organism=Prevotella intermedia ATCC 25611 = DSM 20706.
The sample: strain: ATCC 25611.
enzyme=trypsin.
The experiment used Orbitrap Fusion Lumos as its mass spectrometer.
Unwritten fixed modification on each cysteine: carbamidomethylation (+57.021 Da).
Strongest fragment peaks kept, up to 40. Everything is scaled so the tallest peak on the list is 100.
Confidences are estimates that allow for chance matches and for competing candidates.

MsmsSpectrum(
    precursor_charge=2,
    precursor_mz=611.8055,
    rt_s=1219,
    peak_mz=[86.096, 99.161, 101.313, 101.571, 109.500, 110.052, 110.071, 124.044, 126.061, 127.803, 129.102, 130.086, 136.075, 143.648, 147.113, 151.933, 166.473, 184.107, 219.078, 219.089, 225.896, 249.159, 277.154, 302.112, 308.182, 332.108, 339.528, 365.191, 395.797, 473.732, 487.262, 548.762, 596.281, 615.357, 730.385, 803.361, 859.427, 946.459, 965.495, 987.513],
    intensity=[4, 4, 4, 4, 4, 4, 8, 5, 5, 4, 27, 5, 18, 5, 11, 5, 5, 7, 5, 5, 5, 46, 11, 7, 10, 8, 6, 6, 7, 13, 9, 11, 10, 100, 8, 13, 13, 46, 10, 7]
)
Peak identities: 615.357 = y6+ | 249.159 = a2+ | 946.459 = y9+ | 129.102 = y1-H2O+ | 136.075 = immonium Y | 473.732 = y9++ | 859.427 = y8+ | 147.113 = y1+ | 277.154 = b2+ | 308.182 = y6++ | 332.108 = internal SED | 730.385 = y7+ | 130.086 = y1-NH3+ | 86.096 = immonium L/I
Assignment: LYSEDPGSARK
Conf.: firm
Modified residues: none
Molecular formula: C52H83N15O19
Precursor mass error: -2.1 ppm
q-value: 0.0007
Stretches of unproven order: L1-Y2, P6-R10